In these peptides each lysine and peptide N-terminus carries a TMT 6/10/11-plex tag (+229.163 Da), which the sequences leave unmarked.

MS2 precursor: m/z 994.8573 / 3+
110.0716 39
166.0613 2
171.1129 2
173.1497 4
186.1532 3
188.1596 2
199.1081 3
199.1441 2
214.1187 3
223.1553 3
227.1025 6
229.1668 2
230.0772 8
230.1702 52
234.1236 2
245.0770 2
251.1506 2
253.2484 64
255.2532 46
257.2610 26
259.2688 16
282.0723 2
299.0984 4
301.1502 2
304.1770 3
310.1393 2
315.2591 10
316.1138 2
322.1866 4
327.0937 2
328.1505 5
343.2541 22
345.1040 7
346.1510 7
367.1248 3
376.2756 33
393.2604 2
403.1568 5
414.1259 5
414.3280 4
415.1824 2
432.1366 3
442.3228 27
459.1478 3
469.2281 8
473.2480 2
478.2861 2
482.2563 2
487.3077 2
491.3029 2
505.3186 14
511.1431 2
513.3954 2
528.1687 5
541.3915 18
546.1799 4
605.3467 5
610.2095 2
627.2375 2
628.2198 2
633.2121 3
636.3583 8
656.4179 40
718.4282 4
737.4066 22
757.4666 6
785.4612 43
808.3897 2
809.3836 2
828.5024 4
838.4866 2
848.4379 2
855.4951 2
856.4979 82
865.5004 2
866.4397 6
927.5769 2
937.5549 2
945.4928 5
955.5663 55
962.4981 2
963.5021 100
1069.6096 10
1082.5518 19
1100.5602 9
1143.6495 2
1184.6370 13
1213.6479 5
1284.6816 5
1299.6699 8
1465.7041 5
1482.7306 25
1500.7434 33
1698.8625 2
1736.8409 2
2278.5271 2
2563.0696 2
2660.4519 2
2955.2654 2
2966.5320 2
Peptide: LVVDEAVNDDNSVVALHPETMEK
Reliability: 0.99
Theoretical neutral mass: 2981.5421 Da
Precursor error: +2.7 ppm
Intensity explained: 74%
Measured neutral mass: 2981.550 Da
Order taken from the database: N11-S12, P18-E19
Fragment assignments: 110.07 [immonium H] | 171.11 [internal AV] | 199.11 [internal PE-CO] | 199.14 [internal VV] | 214.12 [internal VN] | 223.16 [internal LH-CO] | 227.10 [internal PE] | 230.08 [internal ND] | 230.17 [tag ion] | 245.08 [internal DE] | 251.15 [internal LH] | 301.15 [internal NSV] | 310.14 [internal PET-H2O] | 315.26 [a1] | 316.11 [internal DEA] | 322.19 [internal ALH] | 328.15 [internal PET] | 343.25 [b1] | 345.10 [internal NDD] | 376.28 [y1] | 414.33 [a2] | 415.18 [internal VDEA] | 432.14 [internal DDNS] | 442.32 [b2] | 459.15 [internal NDDN] | 473.25 [y6-H2O++] | 482.26 [y6++] | 487.31 [y2-H2O] | 505.32 [y2] | 513.40 [a3] | 541.39 [b3] | 636.36 [y3] | 656.42 [b4] | 737.41 [y4] | 757.47 [a5] | 785.46 [b5] | 828.50 [a6] | 838.49 [b6-H2O] | 848.44 [y5-H2O] | 856.50 [b6] | 927.58 [a7] | 937.55 [b7-H2O] | 945.49 [y6-H2O] | 955.57 [b7] | 963.50 [y6] | 1069.61 [b8] | 1082.55 [y7-H2O] | 1100.56 [y7] | 1184.64 [b9] | 1213.65 [y8] | 1284.68 [y9] | 1299.67 [b10] | 1482.73 [b12-H2O] | 1500.74 [b12] | 1698.86 [b14]

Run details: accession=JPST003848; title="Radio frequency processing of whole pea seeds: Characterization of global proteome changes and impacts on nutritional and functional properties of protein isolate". The sample material stems from Lathyrus oleraceus subsp. oleraceus. The sample: material: seed protein isolate. The digest was prepared with trypsin. Note that the instrument was Q Exactive.